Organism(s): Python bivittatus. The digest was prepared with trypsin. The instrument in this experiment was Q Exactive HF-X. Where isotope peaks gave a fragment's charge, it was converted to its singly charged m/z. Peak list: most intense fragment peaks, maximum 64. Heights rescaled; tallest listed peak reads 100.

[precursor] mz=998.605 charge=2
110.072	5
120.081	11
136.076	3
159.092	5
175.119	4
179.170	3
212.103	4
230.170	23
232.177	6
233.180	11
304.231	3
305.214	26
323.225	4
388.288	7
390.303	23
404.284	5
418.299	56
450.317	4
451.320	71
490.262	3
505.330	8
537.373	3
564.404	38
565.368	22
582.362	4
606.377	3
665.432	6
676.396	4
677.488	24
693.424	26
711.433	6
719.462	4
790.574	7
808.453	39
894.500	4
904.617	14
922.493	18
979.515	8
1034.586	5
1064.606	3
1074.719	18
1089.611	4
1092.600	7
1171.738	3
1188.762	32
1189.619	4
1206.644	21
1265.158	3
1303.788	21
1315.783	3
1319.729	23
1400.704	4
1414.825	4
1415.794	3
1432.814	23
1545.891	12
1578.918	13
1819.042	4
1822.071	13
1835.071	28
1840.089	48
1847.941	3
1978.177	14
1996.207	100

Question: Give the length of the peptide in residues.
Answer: 12 amino acid residues.

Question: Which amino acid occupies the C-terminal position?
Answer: Lysine, symbol K.

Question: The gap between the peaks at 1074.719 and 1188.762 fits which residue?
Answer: The difference is 114.043, which corresponds to asparagine (N), residue mass 114.043.

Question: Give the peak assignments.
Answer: {"y1": 451.320, "y2": 564.404, "y3": 677.488, "y4": 790.574, "y5": 904.617, "y7": 1074.719, "y8": 1188.762, "y9": 1303.788, "y11": 1578.918, "b1": 418.299, "b2": 565.368, "b3": 693.424, "b4": 808.453, "b5": 922.493, "b6": 979.515, "b7": 1092.600, "b8": 1206.644, "b9": 1319.729, "b10": 1432.814, "b11": 1545.891, "y8-NH3": 1171.738, "b3-NH3": 676.396, "b8-NH3": 1189.619, "b10-NH3": 1415.794, "a1": 390.303, "a2": 537.373, "a3": 665.432, "a5": 894.500, "a7": 1064.606, "prec": 1996.207, "F immonium": 120.081, "intact tag": 305.214}

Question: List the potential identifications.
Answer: (+304.21)-IFQN(+0.98)NGLNLLLK(+304.21)
Certainty: very high, 99%
Other candidates: none

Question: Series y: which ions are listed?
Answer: y1, y2, y3, y4, y5, y7, y8, y9 and y11.

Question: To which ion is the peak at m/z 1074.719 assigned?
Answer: m/z 1074.719 is due to y7, that is, the last 7 residues (GLNLLLK), charge 1+.

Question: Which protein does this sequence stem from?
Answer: Protein unc-45 homolog B (UNC45B, A0A9F2WF69), residues 173 to 184.

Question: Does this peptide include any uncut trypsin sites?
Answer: None present.